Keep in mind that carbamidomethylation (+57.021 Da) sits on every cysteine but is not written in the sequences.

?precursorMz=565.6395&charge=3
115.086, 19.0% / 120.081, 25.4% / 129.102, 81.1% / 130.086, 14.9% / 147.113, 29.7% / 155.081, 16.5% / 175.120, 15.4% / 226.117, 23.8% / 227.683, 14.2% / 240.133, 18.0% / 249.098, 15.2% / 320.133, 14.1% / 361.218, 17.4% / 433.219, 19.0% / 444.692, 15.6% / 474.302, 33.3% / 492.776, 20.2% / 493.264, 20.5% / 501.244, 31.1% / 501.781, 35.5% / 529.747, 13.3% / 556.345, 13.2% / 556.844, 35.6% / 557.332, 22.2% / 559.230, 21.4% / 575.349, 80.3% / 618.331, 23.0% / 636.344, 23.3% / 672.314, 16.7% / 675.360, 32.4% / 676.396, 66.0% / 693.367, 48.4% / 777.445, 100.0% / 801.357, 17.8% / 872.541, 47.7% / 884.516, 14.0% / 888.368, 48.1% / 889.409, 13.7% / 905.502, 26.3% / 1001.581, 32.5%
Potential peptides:
1. QHALSVGPQTTTLSVR (prob. 90%)
PTMs: none
Elemental formula: C72H123N23O24
Monoisotopic mass: 1693.9111 Da
Precursor error: -8.5 ppm
Explained intensity: 54%
Measured neutral mass: 1693.897 Da
Assignments:
y1 175.120
y3 361.218
y4 474.302
y5 575.349
y6 676.396
y7 777.445
y8 905.502
y9^2 501.781
b6 636.344
b7 693.367
y9-18^2 492.776
y9-17^2 493.264
b2-17 249.098
b3-17 320.133
b4-17 433.219
b6-18 618.331
b7-18 675.360
GP internal 155.081
PQ internal 226.117

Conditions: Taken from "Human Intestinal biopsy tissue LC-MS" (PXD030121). This one is from Homo sapiens. Sample details: material: colon biopsy tissue; clinical group: severe ulcerative colitis; treatment: none (no infliximab history). Protein cleavage by trypsin. Tandem mass spectra were obtained on Orbitrap Exploris 480 by means of HCD fragmentation.